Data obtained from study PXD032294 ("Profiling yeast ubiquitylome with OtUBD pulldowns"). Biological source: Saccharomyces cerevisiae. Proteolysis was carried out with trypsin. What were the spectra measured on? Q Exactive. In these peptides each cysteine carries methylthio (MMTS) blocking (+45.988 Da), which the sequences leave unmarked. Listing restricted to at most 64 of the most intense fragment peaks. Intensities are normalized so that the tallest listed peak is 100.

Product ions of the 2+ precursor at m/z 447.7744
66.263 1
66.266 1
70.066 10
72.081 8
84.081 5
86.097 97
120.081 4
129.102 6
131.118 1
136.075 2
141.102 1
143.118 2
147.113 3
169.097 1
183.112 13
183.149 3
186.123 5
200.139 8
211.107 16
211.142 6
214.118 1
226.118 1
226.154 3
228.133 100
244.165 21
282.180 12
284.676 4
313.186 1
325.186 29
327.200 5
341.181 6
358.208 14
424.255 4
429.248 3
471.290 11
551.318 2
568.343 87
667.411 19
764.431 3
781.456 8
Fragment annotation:
imm. P: 70.066
imm. V: 72.081
imm. K-NH3: 84.081
imm. L/I: 86.097
y1-H2O: 129.102
y1: 147.113
int PL-CO: 183.149
int NV-CO: 186.123
a2: 200.139
b2-NH3: 211.107
int PL: 211.142
int NV: 214.118
y2-H2O: 226.154
b2: 228.133
y2: 244.165
y5^2: 284.676
int PLN: 325.186
b3: 327.200
y3-NH3: 341.181
y3: 358.208
b4: 424.255
y4: 471.290
y5-NH3: 551.318
y5: 568.343
y6: 667.411
y7-NH3: 764.431
y7: 781.456
Leading candidate: LNVPLNPK 0.99
Modified residues: none; Chemical formula: C41H71N11O11; Matched intensity: 92%; Bond coverage: 7 of 7; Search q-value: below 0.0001; Order not fixed by the main ion series: none